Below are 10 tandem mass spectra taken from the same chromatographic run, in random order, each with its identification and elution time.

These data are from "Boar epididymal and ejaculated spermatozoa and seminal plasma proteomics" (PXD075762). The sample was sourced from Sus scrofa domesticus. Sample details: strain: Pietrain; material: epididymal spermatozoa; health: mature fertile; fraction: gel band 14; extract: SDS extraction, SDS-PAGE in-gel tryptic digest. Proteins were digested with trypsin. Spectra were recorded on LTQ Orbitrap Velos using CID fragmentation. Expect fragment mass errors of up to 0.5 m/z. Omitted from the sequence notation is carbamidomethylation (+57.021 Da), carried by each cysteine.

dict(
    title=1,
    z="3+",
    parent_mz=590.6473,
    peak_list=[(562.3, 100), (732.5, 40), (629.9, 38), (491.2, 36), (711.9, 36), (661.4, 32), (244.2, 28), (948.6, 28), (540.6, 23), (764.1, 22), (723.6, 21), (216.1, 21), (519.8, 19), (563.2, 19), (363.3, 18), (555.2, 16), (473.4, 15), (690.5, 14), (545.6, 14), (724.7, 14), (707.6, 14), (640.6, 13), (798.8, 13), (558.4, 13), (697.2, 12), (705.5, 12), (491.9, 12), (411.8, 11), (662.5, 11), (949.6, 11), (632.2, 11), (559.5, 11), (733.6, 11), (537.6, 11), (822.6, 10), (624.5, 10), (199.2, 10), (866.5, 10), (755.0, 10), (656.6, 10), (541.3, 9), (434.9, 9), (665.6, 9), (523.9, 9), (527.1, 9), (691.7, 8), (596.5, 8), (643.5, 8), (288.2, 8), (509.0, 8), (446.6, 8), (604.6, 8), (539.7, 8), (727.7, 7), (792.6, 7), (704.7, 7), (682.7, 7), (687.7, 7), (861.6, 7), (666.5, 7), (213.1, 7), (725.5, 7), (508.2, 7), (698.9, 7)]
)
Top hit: GWLKTHVSEAVAQSTR
Probability: 0.99
What each peak is: 244.2 is b2, 363.3 is y3, 411.8 is b7(2+), 446.6 is b8-18(2+), 473.4 is y4-18, 491.2 is y4, 519.8 is b9(2+), 562.3 is y5, 563.2 is y5+i, 640.6 is b12(2+), 643.5 is y12(2+), 661.4 is y6, 662.5 is y6+i, 704.7 is b13(2+), 705.5 is b6-18, 707.6 is y13(2+), 723.6 is b6, 732.5 is y7, 733.6 is y7+i, 764.1 is y14(2+), 798.8 is b15(2+), 822.6 is b7, 861.6 is y8, 948.6 is y9, 949.6 is y9+i
RT: 39.4 min

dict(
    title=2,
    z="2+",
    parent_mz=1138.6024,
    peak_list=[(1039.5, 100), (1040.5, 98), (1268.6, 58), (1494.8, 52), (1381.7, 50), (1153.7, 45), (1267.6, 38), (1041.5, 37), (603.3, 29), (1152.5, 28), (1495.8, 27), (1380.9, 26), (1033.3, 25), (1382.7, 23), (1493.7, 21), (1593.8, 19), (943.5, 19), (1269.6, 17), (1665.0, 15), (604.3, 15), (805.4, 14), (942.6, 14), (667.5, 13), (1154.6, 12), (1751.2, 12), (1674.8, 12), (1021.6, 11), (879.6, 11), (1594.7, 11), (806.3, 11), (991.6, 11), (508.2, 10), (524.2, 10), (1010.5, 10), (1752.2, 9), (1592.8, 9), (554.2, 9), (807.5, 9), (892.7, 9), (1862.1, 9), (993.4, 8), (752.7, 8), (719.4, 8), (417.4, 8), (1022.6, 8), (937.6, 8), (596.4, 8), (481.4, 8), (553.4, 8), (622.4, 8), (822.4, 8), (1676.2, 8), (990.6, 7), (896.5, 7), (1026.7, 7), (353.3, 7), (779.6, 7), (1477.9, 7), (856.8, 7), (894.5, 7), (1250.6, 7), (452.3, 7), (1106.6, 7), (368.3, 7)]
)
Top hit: LVGQGASAVLLDLPHSDGEAQAK
Probability: 0.99
What each peak is: 417.4 is y4, 508.2 is b6-18, 596.4 is b7-17, 603.3 is y6, 604.3 is y6+i, 667.5 is b8-17, 805.4 is y8, 879.6 is b10-17, 896.5 is b10, 942.6 is y9, 991.6 is b11-18, 1039.5 is y10, 1106.6 is b12-18, 1152.5 is y11, 1250.6 is y12-17, 1267.6 is y12, 1380.9 is y13, 1493.7 is y14, 1592.8 is y15
RT: 57.5 min

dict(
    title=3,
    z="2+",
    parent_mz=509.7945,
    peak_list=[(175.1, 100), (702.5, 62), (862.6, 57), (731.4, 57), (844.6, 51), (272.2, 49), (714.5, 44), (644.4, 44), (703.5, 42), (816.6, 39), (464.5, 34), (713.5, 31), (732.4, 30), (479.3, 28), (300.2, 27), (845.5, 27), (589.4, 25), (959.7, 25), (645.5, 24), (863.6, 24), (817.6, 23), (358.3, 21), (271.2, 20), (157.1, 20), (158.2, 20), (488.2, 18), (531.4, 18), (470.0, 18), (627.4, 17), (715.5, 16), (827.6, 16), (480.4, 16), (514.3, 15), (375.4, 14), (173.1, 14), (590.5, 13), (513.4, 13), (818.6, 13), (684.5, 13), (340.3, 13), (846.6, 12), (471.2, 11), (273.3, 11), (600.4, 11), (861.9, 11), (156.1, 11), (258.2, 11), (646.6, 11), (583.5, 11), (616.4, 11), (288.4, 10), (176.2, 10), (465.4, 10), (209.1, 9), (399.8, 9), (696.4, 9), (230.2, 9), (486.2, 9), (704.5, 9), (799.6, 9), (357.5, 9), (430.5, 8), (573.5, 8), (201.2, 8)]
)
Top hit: RCLTLSIR
Probability: 0.99
What each peak is: 175.1 is y1, 271.2 is y2-17, 288.4 is y2, 300.2 is b2-17, 375.4 is y3, 513.4 is b4-18, 531.4 is b4, 589.4 is y5, 616.4 is a5, 644.4 is b5, 645.5 is b5+i, 702.5 is y6, 731.4 is b6, 732.4 is b6+i, 844.6 is b7, 862.6 is y7, 863.6 is y7+i
RT: 30.6 min

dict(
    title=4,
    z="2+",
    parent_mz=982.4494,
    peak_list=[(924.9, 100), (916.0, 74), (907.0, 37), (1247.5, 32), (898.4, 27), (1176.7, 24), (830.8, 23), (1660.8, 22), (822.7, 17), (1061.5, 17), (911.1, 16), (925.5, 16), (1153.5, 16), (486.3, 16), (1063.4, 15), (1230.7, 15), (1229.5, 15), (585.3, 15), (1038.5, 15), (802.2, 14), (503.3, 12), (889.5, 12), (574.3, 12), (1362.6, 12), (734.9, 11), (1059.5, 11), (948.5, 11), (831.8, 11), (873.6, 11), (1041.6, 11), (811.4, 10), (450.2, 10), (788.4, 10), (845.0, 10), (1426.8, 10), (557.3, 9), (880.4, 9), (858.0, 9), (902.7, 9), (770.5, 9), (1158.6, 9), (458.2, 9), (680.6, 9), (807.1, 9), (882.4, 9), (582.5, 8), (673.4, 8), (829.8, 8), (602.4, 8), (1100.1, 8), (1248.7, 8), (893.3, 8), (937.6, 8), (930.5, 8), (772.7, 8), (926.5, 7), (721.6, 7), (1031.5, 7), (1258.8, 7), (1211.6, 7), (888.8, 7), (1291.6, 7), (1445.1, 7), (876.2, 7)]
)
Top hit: VSSDNVADLHDKYSESTP
Probability: 0.99
What each peak is: 486.3 is b5-17, 503.3 is b5, 574.3 is a6, 585.3 is b6-17, 602.4 is b6, 673.4 is b7, 788.4 is b8 or y14(2+), 811.4 is y7, 889.5 is y16(2+), 916.0 is b17-18(2+), 924.9 is b17(2+), 1038.5 is b10, 1063.4 is y9, 1153.5 is b11, 1158.6 is y10-18, 1291.6 is y11, 1362.6 is y12, 1426.8 is b13-18, 1660.8 is b15
RT: 36.5 min

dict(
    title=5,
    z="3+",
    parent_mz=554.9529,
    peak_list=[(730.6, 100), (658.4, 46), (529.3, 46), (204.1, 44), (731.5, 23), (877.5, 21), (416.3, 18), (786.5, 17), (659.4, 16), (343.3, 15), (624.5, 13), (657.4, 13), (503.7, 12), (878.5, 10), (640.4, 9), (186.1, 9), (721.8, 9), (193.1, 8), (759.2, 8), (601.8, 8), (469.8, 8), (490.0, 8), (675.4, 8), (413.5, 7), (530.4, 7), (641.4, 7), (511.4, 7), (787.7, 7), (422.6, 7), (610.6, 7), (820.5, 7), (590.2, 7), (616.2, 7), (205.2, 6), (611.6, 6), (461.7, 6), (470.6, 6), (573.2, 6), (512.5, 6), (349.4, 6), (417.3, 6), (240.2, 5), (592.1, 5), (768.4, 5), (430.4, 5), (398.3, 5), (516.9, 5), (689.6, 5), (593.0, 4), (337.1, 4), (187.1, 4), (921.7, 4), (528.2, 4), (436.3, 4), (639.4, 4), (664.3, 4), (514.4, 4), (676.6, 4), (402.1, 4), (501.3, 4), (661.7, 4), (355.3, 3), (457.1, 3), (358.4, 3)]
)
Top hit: RADSVEKGYQLPDGK
Probability: 0.99
What each peak is: 186.1 is y2-18, 204.1 is y2, 343.3 is b3, 398.3 is y4-18, 416.3 is y4, 417.3 is y4+i, 503.7 is b9(2+) or y9(2+), 529.3 is y5 or b5, 624.5 is b11(2+), 639.4 is y6-18, 640.4 is b6-18 or y6-17, 657.4 is y6, 658.4 is b6, 659.4 is b6+i, 730.6 is b13(2+), 759.2 is b14(2+), 786.5 is b7, 787.7 is b7+i, 820.5 is y7, 877.5 is y8, 878.5 is y8+i
RT: 25.9 min

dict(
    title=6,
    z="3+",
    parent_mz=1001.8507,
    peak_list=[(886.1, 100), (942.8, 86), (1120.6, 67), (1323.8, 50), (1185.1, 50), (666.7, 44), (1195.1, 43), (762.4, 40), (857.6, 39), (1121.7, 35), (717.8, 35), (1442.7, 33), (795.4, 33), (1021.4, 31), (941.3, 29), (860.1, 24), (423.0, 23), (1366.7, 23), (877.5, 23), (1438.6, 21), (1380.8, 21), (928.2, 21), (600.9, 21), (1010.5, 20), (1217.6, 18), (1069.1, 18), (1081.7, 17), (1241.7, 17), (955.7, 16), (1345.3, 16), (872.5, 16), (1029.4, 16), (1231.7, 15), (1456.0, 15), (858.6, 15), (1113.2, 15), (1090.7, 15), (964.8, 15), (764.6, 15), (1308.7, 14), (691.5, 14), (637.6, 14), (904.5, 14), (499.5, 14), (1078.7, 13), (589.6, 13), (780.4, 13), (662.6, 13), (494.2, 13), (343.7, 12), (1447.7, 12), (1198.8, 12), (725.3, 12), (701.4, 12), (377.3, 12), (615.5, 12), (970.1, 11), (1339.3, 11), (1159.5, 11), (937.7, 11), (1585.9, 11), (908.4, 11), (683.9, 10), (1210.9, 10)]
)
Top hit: MLNYIEQEVIGPDGLIKVNDFTQNPR
Probability: 0.99
What each peak is: 494.2 is a4, 615.5 is y5, 666.7 is y11(2+), 762.4 is y6, 764.6 is b6, 780.4 is b14(2+), 857.6 is y15(2+), 877.5 is y7, 886.1 is y16(2+), 942.8 is y17(2+), 1021.4 is b8, 1090.7 is y9, 1120.6 is b9 or y20(2+), 1185.1 is y21(2+), 1195.1 is b21(2+), 1241.7 is y22(2+), 1366.7 is b24(2+)
RT: 80.8 min

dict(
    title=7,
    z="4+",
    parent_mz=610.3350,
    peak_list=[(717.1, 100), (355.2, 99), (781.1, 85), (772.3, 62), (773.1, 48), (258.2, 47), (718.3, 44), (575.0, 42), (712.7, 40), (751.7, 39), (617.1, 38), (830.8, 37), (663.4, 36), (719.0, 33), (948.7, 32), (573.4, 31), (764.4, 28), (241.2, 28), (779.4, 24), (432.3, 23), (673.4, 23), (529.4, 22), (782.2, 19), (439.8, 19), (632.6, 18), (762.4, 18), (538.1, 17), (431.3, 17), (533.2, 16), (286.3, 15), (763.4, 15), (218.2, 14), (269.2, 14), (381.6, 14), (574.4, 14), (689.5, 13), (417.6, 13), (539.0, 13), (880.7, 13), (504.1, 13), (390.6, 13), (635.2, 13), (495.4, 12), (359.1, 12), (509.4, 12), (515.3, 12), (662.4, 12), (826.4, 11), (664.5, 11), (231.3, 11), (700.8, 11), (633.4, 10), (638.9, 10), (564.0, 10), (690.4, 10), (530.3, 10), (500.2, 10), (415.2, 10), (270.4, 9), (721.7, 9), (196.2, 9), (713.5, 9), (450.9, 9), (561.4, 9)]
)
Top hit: WVEKHVVQSISAQQEKETIAK
Probability: 0.90
What each peak is: 218.2 is y2, 258.2 is a2, 286.3 is b2, 415.2 is b3, 432.3 is y4, 439.8 is b7(2+), 561.4 is y5, 573.4 is y10(2+), 617.1 is y11(2+), 673.4 is y12(2+), 689.5 is y6, 717.1 is y13(2+), 751.7 is y20(3+), 762.4 is b6-17, 779.4 is b6, 781.1 is y14(2+), 830.8 is y15(2+), 948.7 is y17(2+)
RT: 34.4 min

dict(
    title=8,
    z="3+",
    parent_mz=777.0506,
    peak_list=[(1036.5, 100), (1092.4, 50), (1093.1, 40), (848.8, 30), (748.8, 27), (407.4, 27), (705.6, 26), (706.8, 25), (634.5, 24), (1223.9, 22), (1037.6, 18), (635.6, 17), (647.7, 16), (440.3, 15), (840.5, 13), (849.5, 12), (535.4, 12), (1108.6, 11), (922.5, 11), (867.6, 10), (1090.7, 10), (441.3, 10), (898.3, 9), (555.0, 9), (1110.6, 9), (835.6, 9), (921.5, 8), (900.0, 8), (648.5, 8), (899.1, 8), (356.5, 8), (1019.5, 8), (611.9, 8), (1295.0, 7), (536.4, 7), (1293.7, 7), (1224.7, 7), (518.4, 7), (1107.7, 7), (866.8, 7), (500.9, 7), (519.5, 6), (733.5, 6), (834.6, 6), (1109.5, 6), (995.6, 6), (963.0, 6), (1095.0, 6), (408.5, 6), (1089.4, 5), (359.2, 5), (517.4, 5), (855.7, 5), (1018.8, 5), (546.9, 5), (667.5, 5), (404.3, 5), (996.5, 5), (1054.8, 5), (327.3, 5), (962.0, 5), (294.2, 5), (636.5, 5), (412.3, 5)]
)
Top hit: (ac)-M(ox)HIPESLQDLADSEAVQFLK
Probability: 0.99
What each peak is: 327.3 is b2, 407.4 is y3, 408.5 is y3+i, 412.3 is a3, 440.3 is b3, 517.4 is y4-18, 518.4 is y4-17, 535.4 is y4, 611.9 is b10(2+), 634.5 is y5, 647.7 is b11(2+), 705.6 is y6, 834.6 is y7, 848.8 is b15(2+), 898.3 is b16(2+), 921.5 is y8, 962.0 is b17(2+), 1036.5 is y9, 1037.6 is y9+i, 1090.7 is y10-17, 1092.4 is b19(2+), 1107.7 is y10, 1293.7 is b11
RT: 90.5 min

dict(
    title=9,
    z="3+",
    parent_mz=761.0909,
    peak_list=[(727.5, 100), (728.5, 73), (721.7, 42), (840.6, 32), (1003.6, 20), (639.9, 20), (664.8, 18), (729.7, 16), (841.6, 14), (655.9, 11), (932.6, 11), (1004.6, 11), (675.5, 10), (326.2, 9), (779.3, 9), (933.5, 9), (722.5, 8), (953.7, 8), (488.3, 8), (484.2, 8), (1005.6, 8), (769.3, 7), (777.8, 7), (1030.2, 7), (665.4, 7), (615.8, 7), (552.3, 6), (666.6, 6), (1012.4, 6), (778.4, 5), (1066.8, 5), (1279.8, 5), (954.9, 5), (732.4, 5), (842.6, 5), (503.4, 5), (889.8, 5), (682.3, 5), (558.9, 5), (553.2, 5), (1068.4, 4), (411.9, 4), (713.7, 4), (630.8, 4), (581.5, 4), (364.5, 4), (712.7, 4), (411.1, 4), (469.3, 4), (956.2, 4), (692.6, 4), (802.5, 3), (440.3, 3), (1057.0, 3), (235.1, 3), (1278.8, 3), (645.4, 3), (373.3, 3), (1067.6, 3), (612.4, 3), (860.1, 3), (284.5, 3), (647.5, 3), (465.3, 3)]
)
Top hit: GPGDNLHQIAPDLLLPEQIIK
Probability: 0.99
What each peak is: 373.3 is y3, 612.4 is y5-18, 639.9 is y11(2+), 655.9 is b13-18(2+), 664.8 is b13(2+), 675.5 is y12(2+), 721.7 is b14(2+), 727.5 is y6, 802.5 is b8-17, 840.6 is y7, 841.6 is y7+i, 932.6 is b9, 933.5 is b9+i, 953.7 is y8, 1003.6 is b10, 1004.6 is b10+i, 1066.8 is y9, 1278.8 is y11
RT: 76.6 min

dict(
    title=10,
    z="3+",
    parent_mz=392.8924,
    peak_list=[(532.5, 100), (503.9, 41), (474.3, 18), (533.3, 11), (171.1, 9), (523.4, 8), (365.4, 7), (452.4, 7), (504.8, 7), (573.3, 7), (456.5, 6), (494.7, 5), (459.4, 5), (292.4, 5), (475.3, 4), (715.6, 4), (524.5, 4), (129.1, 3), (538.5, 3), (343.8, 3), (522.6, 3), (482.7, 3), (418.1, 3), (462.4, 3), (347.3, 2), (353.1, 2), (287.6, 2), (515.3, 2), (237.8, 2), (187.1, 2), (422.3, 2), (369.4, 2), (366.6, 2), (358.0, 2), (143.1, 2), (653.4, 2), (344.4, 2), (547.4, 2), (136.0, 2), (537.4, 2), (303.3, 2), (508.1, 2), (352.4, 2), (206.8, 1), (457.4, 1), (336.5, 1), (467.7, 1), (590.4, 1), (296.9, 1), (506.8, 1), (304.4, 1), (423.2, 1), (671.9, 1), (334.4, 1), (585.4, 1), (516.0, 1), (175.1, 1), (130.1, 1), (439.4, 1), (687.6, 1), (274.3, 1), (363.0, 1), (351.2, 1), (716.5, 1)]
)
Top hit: LGYKLQPTEK
Probability: 0.99
What each peak is: 129.1 is y1-18, 171.1 is b2, 422.3 is y7(2+), 462.4 is b4, 474.3 is y4, 475.3 is y4+i, 503.9 is y8(2+), 523.4 is y9-18(2+), 532.5 is y9(2+), 715.6 is y6, 716.5 is y6+i
RT: 26.5 min